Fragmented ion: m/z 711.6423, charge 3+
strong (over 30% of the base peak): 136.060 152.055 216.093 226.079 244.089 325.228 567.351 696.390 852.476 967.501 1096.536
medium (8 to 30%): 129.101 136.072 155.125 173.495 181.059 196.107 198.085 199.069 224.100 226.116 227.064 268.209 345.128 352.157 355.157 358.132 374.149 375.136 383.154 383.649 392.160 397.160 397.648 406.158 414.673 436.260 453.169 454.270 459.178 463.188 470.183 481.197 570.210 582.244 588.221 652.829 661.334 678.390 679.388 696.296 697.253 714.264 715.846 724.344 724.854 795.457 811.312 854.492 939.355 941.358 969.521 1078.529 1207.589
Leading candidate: NENTEGS(+79.97)PQEDGVELEGLK(+8.01), 0.99
Formula: C77[13C]6H134N21[15N]2O40P | Calculated mass: 2131.9038 Da | Error: +0.6 ppm | Backbone bonds with an ion: 15 of 18 | From protein: DNA topoisomerase 2-alpha (TOP2A, P11388) | Observed mass: 2131.905 Da | Order not fixed by the main ion series: N1-E2, G6-S7, P8-Q9
What each peak is: y9+ (967.501); y8+ (852.476); y6+ (696.390); y10+ (1096.536); y3+ (325.228); b2+ (244.089); a2+ (216.093); y5+ (567.351); b2-H2O+ (226.079); y4+ (454.270); y10-H2O+ (1078.529); internal PQE (355.157); y1+ (155.125); y14-H3PO4++ (724.344); internal PQ (226.116); y14-H3PO4++ 13C (724.854); y7+ (795.457); y12++ (661.334); internal PQED (470.183); b4+ (459.178); b7-H3PO4+ (714.264); b3+ (358.132); b2-NH3+ (227.064); y11-NH3+ (1207.589); b9-H3PO4+ (939.355); b8-H3PO4+ (811.312); b5-H2O+ (570.210); y6-H2O+ (678.390); y4-H2O+ (436.260); b5+ (588.221); y12-NH3++ (652.829); y2+ (268.209)

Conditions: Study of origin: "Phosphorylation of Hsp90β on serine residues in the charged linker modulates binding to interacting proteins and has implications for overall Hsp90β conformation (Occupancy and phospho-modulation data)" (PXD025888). Source organism: Homo sapiens. The data come from Orbitrap Fusion.